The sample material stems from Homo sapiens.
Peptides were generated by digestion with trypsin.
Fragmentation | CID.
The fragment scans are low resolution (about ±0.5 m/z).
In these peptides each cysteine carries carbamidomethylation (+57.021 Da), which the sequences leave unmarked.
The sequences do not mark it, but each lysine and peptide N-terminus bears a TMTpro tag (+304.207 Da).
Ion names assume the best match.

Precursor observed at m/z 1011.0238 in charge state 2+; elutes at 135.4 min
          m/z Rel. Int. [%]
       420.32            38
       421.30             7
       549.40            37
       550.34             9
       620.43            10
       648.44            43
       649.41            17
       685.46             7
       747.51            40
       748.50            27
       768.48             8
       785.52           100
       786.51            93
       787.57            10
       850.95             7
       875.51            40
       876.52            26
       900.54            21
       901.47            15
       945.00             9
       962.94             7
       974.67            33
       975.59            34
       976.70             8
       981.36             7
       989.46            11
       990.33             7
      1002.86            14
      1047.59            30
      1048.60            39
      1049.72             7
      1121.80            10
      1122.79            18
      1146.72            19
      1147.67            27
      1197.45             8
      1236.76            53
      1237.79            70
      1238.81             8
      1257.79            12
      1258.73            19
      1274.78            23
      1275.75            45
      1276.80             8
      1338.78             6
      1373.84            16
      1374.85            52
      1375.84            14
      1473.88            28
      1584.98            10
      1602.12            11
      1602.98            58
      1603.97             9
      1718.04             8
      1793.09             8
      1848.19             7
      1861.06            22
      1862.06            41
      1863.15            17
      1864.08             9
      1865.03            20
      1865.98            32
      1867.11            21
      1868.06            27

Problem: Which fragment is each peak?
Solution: y6 at 785.52 | y7 +D at 900.54 | y8 +F at 1047.59 | y9 +V at 1146.72 | y10 +Q at 1274.78 | y11 +V at 1373.84 | b1 +D at 420.32 | b2 +E at 549.40 | b3 +V at 648.44 | b4 +V at 747.51 | b5 +Q at 875.51 | b6 +V at 974.67 | b7 +F at 1121.80 | b8 +D at 1236.76 | y6-NH3 at 768.48 | y10-NH3 at 1257.79 | a3 at 620.43 | b1+i at 421.30 | b2+i at 550.34 | b3+i at 649.41 | b5+i at 876.52

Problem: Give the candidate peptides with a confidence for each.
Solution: DEVVQVFDTSQFFR [almost certain]